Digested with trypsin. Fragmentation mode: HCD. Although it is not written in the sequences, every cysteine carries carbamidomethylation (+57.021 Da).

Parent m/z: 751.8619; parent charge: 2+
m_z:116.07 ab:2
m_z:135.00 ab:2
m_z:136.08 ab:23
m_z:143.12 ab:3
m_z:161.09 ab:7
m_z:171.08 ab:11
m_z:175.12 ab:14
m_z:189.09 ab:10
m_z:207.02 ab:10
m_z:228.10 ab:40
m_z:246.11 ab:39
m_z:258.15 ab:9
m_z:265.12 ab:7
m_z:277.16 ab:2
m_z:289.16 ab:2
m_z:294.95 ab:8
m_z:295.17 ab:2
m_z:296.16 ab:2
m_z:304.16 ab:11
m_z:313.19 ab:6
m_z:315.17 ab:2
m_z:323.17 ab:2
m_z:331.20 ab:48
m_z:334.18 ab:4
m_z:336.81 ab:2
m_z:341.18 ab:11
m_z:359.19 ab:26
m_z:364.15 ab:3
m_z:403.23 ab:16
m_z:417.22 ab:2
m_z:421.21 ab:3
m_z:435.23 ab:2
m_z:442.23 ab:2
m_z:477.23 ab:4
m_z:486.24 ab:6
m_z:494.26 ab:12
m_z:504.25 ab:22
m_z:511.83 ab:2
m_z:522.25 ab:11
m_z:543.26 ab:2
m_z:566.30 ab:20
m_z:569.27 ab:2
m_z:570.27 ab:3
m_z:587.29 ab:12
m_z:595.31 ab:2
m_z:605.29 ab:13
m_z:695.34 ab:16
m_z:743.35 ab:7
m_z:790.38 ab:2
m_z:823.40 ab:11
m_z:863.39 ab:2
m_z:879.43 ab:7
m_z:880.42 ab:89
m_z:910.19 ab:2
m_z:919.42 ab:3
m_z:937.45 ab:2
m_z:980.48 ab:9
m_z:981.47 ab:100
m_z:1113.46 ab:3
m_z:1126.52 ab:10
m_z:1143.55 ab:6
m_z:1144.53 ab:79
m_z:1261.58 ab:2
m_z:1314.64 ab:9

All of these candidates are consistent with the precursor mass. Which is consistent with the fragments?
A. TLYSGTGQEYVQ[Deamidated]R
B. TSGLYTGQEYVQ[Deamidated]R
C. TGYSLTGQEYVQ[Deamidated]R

B
b and y ions matched: 9 for A, 14 for B and 9 for C.

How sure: 99%
Marked peaks: 981.47: y_8 | 880.42: y_7 | 1144.53: y_9 | 331.20: a_4 | 228.10: b_3-H2O | 246.11: b_3 | 359.19: b_4 | 136.08: immonium Y | 504.25: b_5-H2O | 566.30: y_4 | 403.23: y_3 | 695.34: y_5 | 175.12: y_1 | 605.29: b_6-H2O | 494.26: a_5 | 304.16: y_2 | 341.18: b_4-H2O | 522.25: b_5 | 171.08: b_2-H2O | 823.40: y_6 | 189.09: b_2 | 1126.52: y_9-H2O | 258.15: internal SGL | 1314.64: y_11 | 265.12: internal YT | 161.09: a_2 | 743.35: p-NH3++ | 334.18: internal GLY | 421.21: internal SGLY | 919.42: b_9-H2O | 790.38: b_8-H2O | 435.23: internal GLYT | 863.39: y_7-NH3 | 277.16: internal LY